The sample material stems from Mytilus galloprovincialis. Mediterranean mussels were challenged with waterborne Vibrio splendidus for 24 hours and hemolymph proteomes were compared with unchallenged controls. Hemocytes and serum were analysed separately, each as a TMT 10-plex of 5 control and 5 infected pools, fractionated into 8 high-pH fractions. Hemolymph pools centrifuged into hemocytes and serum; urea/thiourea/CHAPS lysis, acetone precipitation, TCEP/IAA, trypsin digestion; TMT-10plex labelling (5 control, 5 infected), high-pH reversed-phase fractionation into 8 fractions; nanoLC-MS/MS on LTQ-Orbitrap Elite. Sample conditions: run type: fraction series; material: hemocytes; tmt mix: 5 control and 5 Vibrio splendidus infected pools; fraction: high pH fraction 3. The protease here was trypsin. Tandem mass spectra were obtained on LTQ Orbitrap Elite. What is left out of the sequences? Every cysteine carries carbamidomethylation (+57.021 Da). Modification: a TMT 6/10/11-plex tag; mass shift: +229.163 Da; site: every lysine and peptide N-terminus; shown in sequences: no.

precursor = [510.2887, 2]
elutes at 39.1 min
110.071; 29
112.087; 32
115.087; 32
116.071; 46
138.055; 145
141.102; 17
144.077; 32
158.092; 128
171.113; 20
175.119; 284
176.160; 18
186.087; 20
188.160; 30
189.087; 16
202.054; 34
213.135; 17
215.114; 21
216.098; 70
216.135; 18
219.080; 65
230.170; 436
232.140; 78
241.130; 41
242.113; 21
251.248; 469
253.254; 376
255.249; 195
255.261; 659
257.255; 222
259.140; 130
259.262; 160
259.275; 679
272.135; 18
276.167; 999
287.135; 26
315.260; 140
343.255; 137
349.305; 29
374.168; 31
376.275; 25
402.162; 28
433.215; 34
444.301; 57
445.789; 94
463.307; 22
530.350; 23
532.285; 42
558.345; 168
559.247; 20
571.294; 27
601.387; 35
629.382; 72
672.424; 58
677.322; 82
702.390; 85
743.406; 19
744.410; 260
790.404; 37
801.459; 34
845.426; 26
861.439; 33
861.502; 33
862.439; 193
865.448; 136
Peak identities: 276.17 y2, 230.17 intact tag, 175.12 y1, 744.41 b5, 558.35 b3, 315.26 a1, 343.26 b1, 259.14 y2-17, 158.09 y1-17, 677.32 y6, 629.38 b4, 444.30 b2, 601.39 a4, 112.09 imm R-17, 374.17 y3-17, 402.16 int TNAD, 287.14 int TNA, 530.35 a3, 559.25 y5-17
Possible identities:
- ITNADTR - 99%
Matched intensity: 41%
Cleavages seen: 6 of 6
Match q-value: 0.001
Protein match: Septin 7 (MGAL_10B012631, A0A8B6EAT0)
Species: Mytilus galloprovincialis
Stretches of unproven order: none